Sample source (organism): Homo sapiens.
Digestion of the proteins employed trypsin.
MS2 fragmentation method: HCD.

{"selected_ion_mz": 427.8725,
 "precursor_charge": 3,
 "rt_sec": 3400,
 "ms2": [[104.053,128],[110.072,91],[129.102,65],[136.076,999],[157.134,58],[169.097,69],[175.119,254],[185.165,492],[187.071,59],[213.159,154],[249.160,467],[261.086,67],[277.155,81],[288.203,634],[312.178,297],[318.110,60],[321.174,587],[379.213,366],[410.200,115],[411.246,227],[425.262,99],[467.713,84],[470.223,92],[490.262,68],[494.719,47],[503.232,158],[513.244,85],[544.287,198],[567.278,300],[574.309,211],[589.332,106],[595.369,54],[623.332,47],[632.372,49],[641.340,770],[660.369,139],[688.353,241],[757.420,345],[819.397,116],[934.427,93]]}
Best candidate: YLADMNYVHR - moderate, 70%; or YLAN[+0.9840]MNYVHR - very weak, 20%
Observed mass: 1280.596 Da
Peak annotations (best match): 136.076 Y immonium; 249.160 a2+; 312.178 y2+; 175.119 y1+; 688.353 y5+; 411.246 y3+; 574.309 y4+; 503.232 y8++; 104.053 M immonium; 819.397 y6+; 410.200 y6++; 934.427 y7+; 110.072 H immonium; 467.713 y7++; 277.155 b2+; 318.110 int ADM; 187.071 int AD; 494.719 y8-NH3++